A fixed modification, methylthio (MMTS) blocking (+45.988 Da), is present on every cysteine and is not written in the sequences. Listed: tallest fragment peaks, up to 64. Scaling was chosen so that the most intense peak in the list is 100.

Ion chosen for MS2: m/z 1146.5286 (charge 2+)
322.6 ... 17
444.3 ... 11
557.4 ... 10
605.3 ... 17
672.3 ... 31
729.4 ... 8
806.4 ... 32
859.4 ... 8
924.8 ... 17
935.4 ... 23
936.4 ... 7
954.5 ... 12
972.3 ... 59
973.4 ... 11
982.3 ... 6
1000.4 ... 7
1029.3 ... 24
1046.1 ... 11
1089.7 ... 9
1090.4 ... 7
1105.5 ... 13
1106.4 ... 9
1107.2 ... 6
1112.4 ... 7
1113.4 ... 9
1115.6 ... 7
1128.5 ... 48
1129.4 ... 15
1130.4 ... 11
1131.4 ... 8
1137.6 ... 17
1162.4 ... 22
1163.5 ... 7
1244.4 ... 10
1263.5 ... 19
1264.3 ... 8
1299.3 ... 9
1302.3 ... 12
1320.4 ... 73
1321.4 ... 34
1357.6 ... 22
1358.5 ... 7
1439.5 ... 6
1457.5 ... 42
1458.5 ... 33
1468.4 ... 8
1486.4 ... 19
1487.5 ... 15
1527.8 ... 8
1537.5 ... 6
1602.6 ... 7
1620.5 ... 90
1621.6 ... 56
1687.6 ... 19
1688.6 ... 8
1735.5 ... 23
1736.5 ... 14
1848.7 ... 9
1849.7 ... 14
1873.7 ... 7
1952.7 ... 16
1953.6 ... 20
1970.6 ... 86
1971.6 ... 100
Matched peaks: b4 (444.3); y5 (605.3); b6 (672.3); y14 2+ (729.4); y7 (806.4); y16-H2O 2+ (859.4); y17 2+ (924.8); y8 (935.4); y8 M+1 (936.4); b8-H2O (954.5); b8 (972.3); b8 M+1 (973.4); y18 2+ (982.3); b9 (1029.3); y20 2+ (1090.4); y10 (1105.5); y10 M+1 (1106.4); b10-H2O (1112.4); b10-NH3 (1113.4); parent-H2O 2+ (1137.6); y11 (1162.4); y11 M+1 (1163.5); b12 (1244.4); y12 (1263.5); y12 M+1 (1264.3); y13 (1320.4); y13 M+1 (1321.4); b13 (1357.6); b13 M+1 (1358.5); y14-H2O (1439.5); y14 (1457.5); y14 M+1 (1458.5); b14-H2O (1468.4); b14 (1486.4); b14 M+1 (1487.5); y15-H2O (1602.6); y15 (1620.5); y15 M+1 (1621.6); b16 (1687.6); b16 M+1 (1688.6); y16 (1735.5); y16 M+1 (1736.5); y17 (1848.7); b19-H2O (1952.7); b19-H2O M+1 (1953.6); b19 (1970.6); b19 M+1 (1971.6)
Best match: [+42.0106]-ASKDIDYHGTGGIESNPADFR
Reliability: confident, 99%
Calculated monoisotopic mass: 2291.0455 Da
Backbone bonds with an ion: 15 of 20
Stretches of unproven order: S2-K3, S15-N16, P17-D19, F20-R21

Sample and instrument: Sample origin: Bemisia tabaci. Experimental condition: material: whole adult insects; medium: cotton seedlings. Proteolysis: trypsin. Measurements were performed with LTQ Orbitrap Velos as the instrument. MS2 resolution: low (0.5 m/z tolerance).